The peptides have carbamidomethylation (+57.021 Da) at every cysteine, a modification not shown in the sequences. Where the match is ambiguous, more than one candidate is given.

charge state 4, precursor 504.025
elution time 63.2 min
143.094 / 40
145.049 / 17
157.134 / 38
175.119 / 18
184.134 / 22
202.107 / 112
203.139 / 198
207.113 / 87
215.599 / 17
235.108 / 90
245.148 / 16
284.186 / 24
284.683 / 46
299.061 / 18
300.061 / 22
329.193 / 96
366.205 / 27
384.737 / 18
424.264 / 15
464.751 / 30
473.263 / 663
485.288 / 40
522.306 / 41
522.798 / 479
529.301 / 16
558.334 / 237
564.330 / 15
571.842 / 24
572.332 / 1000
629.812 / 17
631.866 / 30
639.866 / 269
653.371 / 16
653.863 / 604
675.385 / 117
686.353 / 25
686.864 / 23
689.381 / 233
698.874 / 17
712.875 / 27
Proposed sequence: KDVSVLLGRDPDEFIPGR
Certainty: 90%
PTMs: none
Monoisotopic mass: 2012.0691 Da
Bonds covered: 6 of 17
Species: Ectocarpus siliculosus
Order taken from the database: K1-V5, G8-E13, F14-I15, P16-G17
Assignments: 175.119 y1 +R, 329.193 y3 +PG, 629.812 y11^2, 686.353 y12^2 +L, 529.301 b5, 712.875 b13^2, 424.264 y4-H2O

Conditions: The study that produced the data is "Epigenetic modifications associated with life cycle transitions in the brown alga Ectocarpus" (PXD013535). The specimen is from Ectocarpus siliculosus. Sample conditions: strain: Ec32; material: histones from isolated nuclei; extract: acid-extracted histones, SDS-PAGE gel band, protease digest. The protein sample was treated with trypsin for digestion. Tandem mass spectra were obtained on Q Exactive HF-X by means of HCD fragmentation.